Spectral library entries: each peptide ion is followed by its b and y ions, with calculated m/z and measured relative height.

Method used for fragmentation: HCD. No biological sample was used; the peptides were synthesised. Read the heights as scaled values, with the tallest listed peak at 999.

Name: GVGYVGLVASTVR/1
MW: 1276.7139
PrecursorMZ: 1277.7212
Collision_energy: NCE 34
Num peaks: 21
157.097 40 b2
175.119 999 y1
214.119 70 b3
274.187 250 y2
375.235 140 y3
377.182 390 b4
462.267 320 y4
476.250 190 b5
533.304 230 y5
632.373 150 y6
646.356 380 b7
745.424 250 b8
802.478 140 y8
816.461 130 b9
901.547 70 y9
903.493 40 b10
1004.541 20 b11
1064.610 60 y10
1103.609 30 b12
1121.631 70 y11
1220.700 20 y12

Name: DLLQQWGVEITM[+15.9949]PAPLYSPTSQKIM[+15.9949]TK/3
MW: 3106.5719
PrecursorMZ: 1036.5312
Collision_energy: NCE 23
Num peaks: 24
229.118 214 b2
342.202 214 b3
470.261 143 b4
525.287 71 y9++
568.803 143 y10++
598.320 214 b5
755.403 357 y13++
784.399 285 b6
839.448 500 y15++
912.965 143 y16++
940.489 143 b8
963.489 285 y17++
1020.031 214 y18++
1049.566 71 y9
1084.552 500 y19++
1134.087 143 y20++
1136.598 143 y10
1162.597 999 y21++
1255.637 500 y22++
1299.661 71 y11
1319.666 285 y23++
1383.696 71 y24++
1509.798 214 y13
1677.888 71 y15

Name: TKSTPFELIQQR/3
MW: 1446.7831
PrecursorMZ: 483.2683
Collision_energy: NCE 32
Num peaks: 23
175.119 160 y1
216.122 10 y3++
230.150 70 b2
258.145 60 b5++
272.664 70 y4++
303.178 200 y2
317.182 20 b3
329.206 30 y5++
331.679 20 b6++
396.200 110 b7++
418.230 120 b4
431.236 999 y3
452.742 10 b8++
509.284 10 b9++
515.282 70 b5
515.788 30 y8++
544.320 899 y4
657.404 579 y5
662.351 100 b6
786.447 280 y6
791.393 240 b7
904.477 130 b8
933.515 40 y7

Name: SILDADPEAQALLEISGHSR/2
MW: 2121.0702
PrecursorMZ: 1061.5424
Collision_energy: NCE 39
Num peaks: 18
175.119 280 y1
201.123 999 b2
262.151 120 y2
314.207 170 b3
399.210 80 y3
429.234 60 b4
456.231 200 y4
543.263 410 y5
656.347 380 y6
785.390 430 y7
898.474 549 y8
1011.558 440 y9
1082.595 460 y10
1210.654 340 y11
1281.691 400 y12
1410.734 70 y13
1507.786 839 y14
1622.813 80 y15

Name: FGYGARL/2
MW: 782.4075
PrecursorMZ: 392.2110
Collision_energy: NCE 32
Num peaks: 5
205.097 110 b2
359.240 40 y3
416.262 490 y4
579.325 480 y5
636.346 999 y6

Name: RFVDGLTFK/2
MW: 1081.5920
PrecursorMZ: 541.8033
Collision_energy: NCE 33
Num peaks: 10
147.113 999 y1
294.181 733 y2
395.229 280 y3
403.245 67 b3
518.272 653 b4
565.334 213 y5
575.294 386 b5
688.378 706 b6
789.425 853 b7
936.494 400 b8

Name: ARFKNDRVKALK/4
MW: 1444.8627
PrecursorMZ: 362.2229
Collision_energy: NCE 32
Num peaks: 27
147.113 849 y1
166.121 50 y3++
228.146 999 b2
252.158 33 b4++
260.197 283 y2
296.831 50 b7+++
309.180 117 b5++
329.854 33 b8+++
331.234 300 y3
357.753 117 y6++
366.693 33 b6++
372.553 83 b9+++
375.214 283 b3
396.232 166 b10+++
415.266 150 y7++
433.926 50 b11+++
444.744 350 b7++
458.949 50 y11+++
459.329 50 y4
472.288 266 y8++
494.278 233 b8++
503.309 566 b4
558.325 899 b9++
593.844 233 b10++
617.352 50 b5
732.379 250 b6
888.480 33 b7

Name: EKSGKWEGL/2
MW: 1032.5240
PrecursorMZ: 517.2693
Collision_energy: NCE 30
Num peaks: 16
132.102 440 y1
189.123 350 y2
258.145 70 b2
318.166 50 y3
345.177 60 b3
402.198 20 b4
423.211 40 b7++
451.722 130 b8++
452.748 290 y8++
504.245 90 y4
530.293 30 b5
632.340 90 y5
689.362 220 y6
776.394 999 y7
845.415 70 b7
902.437 70 b8

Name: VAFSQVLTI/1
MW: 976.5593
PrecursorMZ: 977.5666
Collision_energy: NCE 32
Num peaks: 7
171.113 320 b2
233.150 140 y2
318.181 420 b3
405.213 280 b4
533.272 999 b5
632.340 400 b6
745.424 60 b7